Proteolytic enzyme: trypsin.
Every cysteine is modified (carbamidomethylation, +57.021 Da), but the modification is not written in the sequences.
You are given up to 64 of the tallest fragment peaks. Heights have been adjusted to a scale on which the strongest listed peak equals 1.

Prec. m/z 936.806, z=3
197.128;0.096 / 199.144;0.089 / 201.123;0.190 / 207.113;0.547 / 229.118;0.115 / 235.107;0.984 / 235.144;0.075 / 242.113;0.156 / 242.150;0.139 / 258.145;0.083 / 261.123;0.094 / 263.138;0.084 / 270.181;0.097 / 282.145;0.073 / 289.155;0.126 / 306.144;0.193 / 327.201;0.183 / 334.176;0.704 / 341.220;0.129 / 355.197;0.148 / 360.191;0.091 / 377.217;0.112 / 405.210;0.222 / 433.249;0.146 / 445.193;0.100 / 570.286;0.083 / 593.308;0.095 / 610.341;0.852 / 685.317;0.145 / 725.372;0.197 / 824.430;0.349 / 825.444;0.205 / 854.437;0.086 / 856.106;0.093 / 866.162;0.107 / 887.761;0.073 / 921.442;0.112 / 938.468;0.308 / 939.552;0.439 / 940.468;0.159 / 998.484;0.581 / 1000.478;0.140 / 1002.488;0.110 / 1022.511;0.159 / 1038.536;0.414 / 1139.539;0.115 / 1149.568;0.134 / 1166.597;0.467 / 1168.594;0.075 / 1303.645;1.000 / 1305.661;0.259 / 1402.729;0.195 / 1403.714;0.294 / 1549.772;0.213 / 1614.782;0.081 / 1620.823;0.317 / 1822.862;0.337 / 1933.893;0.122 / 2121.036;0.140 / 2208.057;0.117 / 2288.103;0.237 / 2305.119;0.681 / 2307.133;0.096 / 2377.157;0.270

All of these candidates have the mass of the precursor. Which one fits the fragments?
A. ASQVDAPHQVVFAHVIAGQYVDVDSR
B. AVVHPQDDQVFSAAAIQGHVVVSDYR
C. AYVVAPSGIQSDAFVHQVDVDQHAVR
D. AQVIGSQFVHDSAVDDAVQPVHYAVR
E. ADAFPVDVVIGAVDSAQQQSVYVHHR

Answer: C (AYVVAPSGIQSDAFVHQVDVDQHAVR). Ion types: b and y; matched: 0 for A, 2 for B, 16 for C, 0 for D and 0 for E.

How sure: 0.99
Ions assigned:
internal VV: 199.144
a2: 207.113
b2: 235.107
internal YV-CO: 235.144
internal PSG: 242.113
internal IQ: 242.150
internal SGI: 258.145
internal YV: 263.138
internal VVA: 270.181
b3: 334.176
internal VAPS: 355.197
b4: 433.249
internal PSGIQS: 570.286
y5-NH3: 593.308
y5: 610.341
y6: 725.372
y7: 824.430
y8-H2O: 921.442
y9: 1038.536
y10-NH3: 1149.568
y10: 1166.597
y11: 1303.645
y12: 1402.729
y13: 1549.772
y14: 1620.823
y16: 1822.862
y17-NH3: 1933.893
y19: 2121.036
y20: 2208.057
y21-NH3: 2288.103
y21: 2305.119